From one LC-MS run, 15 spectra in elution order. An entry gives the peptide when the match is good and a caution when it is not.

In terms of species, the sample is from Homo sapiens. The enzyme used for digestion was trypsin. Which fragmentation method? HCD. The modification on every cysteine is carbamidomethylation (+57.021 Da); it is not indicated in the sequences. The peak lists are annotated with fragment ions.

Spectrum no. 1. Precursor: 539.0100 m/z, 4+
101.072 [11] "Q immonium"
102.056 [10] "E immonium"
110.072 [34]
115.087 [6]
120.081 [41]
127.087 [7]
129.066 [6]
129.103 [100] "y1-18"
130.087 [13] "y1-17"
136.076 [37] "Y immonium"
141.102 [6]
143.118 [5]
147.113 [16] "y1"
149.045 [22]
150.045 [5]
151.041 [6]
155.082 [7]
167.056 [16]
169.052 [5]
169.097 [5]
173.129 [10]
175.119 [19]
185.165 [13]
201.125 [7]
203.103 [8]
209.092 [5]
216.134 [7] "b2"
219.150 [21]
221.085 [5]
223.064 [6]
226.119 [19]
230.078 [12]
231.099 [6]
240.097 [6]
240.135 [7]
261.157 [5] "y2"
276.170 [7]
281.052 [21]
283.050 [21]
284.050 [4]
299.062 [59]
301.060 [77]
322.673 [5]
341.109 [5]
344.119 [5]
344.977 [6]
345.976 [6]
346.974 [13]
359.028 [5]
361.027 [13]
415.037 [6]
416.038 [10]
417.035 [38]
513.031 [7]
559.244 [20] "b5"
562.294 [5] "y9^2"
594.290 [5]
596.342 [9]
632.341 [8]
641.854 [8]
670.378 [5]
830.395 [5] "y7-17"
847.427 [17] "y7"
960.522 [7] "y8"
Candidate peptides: {"SKNNDLQDN[Deamidated]YLSEQNKNK": "35%", "SKNNDLQ[Deamidated]DNYLSEQNKNK": "25%", "SKNNDLQDNYLSEQNKNK isolated at M+1": "25%"}

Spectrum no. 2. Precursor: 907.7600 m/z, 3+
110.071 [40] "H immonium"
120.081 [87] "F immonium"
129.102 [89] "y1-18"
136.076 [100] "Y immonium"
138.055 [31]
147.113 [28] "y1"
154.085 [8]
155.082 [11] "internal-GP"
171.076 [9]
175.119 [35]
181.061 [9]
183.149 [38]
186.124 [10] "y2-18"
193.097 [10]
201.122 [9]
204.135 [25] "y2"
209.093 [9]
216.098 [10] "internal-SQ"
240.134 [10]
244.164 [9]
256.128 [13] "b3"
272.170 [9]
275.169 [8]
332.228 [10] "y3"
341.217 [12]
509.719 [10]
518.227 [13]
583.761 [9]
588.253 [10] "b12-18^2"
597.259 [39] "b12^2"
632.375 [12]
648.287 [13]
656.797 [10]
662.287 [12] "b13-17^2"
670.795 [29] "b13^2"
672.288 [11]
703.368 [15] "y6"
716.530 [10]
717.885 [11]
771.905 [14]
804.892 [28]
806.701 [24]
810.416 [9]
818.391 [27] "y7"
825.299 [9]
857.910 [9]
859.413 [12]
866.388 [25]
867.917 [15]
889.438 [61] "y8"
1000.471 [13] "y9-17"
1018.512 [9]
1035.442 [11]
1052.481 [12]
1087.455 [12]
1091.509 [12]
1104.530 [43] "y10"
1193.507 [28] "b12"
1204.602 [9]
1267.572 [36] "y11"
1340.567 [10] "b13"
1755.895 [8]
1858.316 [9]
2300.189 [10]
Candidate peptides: {"TGPIQDHTGDGNFIYSQADENQKGK isolated at M+1": "90%"}

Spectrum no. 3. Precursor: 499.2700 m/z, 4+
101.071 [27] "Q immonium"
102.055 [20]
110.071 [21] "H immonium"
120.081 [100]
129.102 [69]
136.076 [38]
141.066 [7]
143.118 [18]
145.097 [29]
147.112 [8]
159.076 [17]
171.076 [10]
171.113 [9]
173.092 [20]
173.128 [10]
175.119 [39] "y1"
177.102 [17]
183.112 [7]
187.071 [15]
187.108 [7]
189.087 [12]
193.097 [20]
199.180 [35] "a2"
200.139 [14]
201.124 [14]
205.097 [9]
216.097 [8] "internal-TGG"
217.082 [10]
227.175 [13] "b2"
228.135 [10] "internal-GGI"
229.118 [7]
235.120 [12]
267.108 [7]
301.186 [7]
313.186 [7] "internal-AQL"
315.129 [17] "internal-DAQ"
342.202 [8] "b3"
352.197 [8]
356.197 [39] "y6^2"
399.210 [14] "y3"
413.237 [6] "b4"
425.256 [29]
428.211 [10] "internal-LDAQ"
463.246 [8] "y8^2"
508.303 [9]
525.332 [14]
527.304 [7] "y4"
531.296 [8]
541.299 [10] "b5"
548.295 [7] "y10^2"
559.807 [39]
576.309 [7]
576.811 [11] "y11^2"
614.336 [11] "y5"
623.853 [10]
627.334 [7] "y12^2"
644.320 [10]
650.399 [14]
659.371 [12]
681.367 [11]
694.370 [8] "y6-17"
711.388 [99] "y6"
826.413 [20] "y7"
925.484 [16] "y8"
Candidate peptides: {"LLDAQLSTGGIVDPSKSHR": "99%"}
Mass error: -4.2 ppm

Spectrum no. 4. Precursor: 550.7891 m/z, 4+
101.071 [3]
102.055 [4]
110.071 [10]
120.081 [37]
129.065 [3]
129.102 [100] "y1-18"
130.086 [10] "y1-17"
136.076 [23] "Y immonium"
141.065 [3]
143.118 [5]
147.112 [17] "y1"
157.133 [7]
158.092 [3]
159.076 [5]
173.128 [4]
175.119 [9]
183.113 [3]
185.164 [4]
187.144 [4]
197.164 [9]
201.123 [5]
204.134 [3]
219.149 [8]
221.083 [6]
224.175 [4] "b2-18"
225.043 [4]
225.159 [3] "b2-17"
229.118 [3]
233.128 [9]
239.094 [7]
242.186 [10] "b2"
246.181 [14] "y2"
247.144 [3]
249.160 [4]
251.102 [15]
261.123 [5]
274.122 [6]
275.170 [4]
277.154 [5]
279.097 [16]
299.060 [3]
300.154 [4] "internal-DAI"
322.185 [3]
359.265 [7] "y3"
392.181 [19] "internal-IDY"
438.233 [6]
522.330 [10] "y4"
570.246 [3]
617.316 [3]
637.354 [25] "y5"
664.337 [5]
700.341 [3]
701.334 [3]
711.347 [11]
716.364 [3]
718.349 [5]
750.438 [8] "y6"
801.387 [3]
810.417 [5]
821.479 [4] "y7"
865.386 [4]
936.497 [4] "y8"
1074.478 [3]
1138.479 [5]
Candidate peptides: {"KIPYKGGNTM[Oxidation]TGDAIDYLVK": "90%"}
Mass error: +1.2 ppm

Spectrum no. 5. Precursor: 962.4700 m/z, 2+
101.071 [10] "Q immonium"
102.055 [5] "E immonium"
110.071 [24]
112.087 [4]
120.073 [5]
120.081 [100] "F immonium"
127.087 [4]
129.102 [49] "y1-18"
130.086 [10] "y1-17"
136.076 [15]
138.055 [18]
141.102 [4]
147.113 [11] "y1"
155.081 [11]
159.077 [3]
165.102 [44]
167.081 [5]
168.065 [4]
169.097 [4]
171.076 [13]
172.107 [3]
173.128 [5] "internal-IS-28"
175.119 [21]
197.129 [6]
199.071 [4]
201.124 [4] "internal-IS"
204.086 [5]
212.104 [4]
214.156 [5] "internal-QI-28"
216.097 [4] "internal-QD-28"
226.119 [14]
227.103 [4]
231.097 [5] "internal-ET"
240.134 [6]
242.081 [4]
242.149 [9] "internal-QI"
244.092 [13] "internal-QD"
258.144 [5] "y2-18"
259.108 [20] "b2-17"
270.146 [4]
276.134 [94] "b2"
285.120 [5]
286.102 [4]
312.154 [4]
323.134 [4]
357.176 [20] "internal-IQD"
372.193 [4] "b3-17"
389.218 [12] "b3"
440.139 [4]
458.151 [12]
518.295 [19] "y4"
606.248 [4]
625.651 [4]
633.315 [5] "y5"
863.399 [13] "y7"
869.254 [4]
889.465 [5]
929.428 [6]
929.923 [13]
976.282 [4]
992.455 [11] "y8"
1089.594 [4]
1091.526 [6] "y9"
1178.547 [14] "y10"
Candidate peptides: {"FQIQDISVETEDNKEK isolated at M+1": "85%"}

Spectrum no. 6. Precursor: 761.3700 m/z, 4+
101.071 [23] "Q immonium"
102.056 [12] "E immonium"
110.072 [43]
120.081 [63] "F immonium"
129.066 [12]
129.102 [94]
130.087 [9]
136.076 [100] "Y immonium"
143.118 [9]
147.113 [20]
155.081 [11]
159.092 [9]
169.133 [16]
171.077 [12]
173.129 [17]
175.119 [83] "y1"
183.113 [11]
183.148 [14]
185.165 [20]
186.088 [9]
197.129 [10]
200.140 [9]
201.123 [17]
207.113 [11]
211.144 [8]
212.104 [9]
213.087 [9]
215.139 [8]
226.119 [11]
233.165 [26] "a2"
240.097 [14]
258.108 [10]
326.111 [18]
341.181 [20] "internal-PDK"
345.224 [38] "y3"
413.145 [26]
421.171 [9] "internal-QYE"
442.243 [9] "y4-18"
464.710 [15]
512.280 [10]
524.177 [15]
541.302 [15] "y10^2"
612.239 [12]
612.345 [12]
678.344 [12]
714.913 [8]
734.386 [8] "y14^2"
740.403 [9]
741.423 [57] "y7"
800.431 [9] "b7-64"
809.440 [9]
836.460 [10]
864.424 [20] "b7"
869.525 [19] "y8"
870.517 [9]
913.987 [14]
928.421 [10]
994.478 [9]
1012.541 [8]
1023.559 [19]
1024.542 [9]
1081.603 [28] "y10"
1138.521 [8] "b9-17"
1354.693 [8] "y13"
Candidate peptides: {"LFEKM[Oxidation]QAYQYEQISADPDKPLADGIR": "90%"}
Mass error: -9.7 ppm

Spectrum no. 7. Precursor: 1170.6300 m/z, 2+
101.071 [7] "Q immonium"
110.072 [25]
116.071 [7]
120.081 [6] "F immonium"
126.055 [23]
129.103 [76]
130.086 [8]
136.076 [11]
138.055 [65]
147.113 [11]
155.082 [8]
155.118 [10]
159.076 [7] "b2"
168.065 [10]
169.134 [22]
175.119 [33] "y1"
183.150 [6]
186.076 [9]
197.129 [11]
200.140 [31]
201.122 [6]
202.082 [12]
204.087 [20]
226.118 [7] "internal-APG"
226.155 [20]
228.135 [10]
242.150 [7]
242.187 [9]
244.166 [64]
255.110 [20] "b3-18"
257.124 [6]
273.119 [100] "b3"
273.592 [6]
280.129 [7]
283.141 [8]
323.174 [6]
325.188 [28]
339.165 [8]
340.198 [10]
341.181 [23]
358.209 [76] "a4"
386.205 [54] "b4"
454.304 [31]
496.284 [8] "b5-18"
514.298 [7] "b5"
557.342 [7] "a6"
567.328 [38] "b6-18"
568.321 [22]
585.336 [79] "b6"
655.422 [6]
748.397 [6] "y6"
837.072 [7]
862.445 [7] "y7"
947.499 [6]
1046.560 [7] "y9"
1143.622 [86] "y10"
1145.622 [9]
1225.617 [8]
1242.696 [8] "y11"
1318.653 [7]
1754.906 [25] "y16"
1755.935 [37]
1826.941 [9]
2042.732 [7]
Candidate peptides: {"ASNIKAPGEQTVPALNLQNAFR isolated at M+1": "90%"}

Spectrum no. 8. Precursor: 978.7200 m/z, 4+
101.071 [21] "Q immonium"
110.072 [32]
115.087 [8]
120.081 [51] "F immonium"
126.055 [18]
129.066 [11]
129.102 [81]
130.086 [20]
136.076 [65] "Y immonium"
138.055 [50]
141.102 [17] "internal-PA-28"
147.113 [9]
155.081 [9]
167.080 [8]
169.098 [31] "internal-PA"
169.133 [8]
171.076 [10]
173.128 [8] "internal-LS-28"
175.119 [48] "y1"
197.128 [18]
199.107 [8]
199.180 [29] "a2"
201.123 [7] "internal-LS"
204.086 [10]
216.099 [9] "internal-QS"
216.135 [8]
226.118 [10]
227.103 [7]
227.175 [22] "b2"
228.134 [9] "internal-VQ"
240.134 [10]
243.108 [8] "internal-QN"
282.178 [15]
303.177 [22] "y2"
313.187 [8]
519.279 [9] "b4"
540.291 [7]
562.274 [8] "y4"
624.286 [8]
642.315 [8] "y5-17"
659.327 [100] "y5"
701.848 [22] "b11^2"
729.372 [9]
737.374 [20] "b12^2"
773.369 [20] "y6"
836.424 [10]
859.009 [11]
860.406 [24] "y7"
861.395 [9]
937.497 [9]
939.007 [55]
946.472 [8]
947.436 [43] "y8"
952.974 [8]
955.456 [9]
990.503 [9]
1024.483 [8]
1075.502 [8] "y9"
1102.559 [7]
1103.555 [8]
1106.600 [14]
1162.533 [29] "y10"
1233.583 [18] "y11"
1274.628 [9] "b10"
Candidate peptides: {"LLYEIQNRDEQAFPALSSSSVNQSASQSSNPCVQR isolated at M+1": "60%", "LLYEIQNRDEQAFPALSSSSVN[Deamidated]QSASQSSNPCVQR": "20%", "LLYEIQNRDEQAFPALSSSSVNQ[Deamidated]SASQSSNPCVQR": "10%"}

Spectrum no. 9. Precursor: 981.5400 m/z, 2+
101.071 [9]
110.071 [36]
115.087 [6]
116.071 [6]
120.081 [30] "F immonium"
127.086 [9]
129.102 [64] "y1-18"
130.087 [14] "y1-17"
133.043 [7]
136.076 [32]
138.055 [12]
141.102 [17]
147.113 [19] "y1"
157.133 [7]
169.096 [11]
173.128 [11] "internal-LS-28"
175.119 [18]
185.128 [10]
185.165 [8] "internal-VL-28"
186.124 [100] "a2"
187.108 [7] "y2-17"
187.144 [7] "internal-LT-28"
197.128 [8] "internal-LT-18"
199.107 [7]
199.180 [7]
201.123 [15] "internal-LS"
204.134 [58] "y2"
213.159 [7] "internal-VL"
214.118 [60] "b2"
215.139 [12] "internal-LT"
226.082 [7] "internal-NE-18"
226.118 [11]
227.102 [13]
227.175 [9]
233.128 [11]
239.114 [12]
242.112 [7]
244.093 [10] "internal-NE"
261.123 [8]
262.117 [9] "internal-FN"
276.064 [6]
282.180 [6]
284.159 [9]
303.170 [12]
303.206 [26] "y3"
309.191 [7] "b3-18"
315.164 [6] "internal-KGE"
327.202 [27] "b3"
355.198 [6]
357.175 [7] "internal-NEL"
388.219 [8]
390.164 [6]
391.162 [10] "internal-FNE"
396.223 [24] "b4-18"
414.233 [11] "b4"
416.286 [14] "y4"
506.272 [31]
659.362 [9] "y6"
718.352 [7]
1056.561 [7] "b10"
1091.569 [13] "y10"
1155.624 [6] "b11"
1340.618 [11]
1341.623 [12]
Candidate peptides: {"NVLSLTNKGEVFNELVGK isolated at M+1": "90%"}

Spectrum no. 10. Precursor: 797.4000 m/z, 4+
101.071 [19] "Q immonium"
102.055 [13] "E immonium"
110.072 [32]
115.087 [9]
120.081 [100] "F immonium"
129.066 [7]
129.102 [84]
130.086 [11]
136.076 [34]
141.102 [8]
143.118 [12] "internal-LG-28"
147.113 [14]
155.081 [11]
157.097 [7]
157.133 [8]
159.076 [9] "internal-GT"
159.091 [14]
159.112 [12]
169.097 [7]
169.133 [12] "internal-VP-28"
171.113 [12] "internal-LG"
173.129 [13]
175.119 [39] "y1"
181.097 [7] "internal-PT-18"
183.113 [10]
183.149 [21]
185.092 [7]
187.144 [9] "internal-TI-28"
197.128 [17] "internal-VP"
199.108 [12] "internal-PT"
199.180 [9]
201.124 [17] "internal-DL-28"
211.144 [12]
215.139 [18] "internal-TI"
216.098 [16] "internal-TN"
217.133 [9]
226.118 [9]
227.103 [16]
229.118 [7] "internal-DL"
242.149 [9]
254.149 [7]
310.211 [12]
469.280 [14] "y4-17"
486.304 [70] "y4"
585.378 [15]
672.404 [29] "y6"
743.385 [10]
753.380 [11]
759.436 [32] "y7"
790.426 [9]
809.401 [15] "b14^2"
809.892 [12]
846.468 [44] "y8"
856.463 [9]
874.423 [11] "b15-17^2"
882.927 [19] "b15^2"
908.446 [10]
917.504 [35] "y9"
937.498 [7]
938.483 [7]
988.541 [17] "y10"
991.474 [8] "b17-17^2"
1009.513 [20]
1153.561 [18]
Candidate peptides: {"LKDDLGTITNKCEEFFSQAAASSSVPTLR isolated at M+1": "90%"}

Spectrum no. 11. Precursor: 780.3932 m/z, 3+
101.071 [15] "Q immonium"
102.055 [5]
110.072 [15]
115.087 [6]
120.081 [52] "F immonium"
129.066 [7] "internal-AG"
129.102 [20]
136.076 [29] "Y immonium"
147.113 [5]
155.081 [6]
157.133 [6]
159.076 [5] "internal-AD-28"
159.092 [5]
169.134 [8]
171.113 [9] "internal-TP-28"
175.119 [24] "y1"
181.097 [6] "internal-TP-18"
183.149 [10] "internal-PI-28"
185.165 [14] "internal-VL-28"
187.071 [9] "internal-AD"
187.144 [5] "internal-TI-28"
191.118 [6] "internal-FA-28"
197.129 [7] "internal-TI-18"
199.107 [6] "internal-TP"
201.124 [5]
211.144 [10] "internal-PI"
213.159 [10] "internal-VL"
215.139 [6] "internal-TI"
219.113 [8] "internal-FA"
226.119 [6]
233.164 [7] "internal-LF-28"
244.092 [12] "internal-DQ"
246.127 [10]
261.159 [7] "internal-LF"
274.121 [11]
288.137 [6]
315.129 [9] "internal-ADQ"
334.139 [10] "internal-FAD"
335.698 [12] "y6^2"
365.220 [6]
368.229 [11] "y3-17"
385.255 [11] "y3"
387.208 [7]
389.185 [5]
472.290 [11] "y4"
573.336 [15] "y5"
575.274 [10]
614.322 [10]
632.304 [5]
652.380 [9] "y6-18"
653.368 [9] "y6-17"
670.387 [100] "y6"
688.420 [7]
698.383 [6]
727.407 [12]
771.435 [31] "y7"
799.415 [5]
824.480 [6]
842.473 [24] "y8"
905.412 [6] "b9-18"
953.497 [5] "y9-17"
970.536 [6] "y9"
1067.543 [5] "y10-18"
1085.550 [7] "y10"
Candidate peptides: {"[Carbamyl]-GAGSYTIMVLFADQATPTSPIR": "90%"}
Mass error: -2.1 ppm

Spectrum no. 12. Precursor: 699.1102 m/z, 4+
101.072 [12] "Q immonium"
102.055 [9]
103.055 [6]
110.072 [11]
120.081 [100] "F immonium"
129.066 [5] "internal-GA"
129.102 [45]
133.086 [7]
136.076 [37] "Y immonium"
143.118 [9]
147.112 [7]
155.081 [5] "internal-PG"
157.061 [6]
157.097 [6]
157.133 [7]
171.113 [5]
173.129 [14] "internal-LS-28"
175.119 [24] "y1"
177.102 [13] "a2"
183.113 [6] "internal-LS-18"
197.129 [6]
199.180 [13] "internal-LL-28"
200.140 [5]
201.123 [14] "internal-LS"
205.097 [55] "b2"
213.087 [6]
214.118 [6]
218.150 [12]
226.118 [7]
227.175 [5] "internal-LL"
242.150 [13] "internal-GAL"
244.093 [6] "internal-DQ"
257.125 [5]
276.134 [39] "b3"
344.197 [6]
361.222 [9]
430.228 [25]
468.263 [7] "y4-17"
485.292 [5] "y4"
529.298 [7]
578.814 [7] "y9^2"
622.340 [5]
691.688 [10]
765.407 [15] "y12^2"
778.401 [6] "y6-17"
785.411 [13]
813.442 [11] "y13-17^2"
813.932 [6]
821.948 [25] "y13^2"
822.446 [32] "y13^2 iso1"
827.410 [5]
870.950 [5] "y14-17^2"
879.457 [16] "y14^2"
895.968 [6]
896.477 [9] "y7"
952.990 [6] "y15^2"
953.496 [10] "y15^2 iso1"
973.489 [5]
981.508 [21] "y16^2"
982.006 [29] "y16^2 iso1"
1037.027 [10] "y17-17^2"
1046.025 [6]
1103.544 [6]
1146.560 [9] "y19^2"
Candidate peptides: {"FGALLSDQGFDLMNKFLTYFPGRR": "99%"}
Mass error: +0.3 ppm

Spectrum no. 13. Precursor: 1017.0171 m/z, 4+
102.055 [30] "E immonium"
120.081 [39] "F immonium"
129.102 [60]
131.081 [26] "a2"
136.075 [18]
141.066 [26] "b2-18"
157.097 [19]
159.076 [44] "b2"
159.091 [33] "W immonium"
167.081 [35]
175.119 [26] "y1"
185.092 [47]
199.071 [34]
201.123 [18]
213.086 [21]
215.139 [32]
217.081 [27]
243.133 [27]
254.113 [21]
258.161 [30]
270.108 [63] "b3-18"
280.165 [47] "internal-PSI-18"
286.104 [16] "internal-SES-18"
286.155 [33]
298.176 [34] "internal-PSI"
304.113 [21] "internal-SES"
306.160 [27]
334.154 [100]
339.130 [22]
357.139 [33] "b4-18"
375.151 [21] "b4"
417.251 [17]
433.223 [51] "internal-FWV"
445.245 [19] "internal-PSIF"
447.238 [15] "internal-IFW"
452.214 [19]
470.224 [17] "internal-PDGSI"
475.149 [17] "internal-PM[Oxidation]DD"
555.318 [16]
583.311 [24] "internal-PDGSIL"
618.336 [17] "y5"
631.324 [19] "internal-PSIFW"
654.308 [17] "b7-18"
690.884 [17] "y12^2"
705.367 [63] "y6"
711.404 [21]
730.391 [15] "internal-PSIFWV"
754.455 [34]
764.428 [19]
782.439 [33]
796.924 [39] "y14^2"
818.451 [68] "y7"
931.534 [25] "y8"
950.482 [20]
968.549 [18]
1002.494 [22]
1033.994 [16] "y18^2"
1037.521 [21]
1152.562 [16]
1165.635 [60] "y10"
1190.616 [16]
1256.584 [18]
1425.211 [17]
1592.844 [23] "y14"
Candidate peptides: {"ASESPSIFWVLPDGSILKAPM[Oxidation]DDPDSKFSILSSGWLR": "90%"}
Mass error: +3.7 ppm

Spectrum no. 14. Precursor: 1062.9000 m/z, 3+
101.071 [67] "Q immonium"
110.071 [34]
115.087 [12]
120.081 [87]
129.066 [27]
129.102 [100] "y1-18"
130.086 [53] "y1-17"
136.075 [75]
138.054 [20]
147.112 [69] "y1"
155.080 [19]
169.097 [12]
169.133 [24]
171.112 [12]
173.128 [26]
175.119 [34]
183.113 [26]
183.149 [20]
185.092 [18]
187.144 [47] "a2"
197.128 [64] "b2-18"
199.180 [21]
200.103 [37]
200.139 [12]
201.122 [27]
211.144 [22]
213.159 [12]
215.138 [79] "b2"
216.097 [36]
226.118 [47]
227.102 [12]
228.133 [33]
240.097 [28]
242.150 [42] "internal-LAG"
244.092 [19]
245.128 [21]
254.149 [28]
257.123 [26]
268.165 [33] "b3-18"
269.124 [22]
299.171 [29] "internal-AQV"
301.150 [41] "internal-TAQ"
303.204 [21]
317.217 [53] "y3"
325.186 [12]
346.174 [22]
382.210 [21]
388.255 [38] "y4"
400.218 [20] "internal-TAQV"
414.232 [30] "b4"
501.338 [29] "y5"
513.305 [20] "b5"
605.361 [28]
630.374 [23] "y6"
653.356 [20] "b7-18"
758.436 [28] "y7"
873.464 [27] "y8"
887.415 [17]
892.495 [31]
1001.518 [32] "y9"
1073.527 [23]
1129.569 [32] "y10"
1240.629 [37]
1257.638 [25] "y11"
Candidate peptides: {"LTAQVASLTSELTTLNATIQQQDQELAGLK isolated at M+1": "70%", "LTAQVASLTSELTTLN[Deamidated]ATIQQQDQELAGLK": "20%"}

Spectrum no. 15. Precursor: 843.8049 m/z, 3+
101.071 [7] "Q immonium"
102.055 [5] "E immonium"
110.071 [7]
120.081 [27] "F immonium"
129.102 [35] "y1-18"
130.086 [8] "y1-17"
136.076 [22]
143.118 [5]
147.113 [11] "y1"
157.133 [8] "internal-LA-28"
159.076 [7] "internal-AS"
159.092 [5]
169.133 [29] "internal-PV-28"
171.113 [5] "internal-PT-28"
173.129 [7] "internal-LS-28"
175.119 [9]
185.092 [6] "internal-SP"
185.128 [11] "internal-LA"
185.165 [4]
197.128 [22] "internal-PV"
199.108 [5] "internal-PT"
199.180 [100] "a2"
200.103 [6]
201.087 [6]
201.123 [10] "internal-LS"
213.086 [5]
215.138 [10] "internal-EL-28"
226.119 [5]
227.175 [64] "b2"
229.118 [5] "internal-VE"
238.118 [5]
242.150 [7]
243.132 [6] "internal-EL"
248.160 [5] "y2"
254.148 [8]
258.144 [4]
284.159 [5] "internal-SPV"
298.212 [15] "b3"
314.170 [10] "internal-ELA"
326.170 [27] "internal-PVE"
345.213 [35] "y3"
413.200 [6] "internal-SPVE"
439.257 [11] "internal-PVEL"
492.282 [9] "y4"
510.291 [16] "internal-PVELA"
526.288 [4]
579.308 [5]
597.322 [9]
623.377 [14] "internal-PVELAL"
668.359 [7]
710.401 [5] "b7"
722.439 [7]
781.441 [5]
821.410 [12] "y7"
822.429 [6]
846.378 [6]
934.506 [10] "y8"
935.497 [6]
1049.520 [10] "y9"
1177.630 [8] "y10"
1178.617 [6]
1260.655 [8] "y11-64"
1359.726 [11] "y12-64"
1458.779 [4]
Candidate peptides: {"ILASPVELALVVM[Oxidation]KDLSQNFPTK": "99%"}
Mass error: +0.2 ppm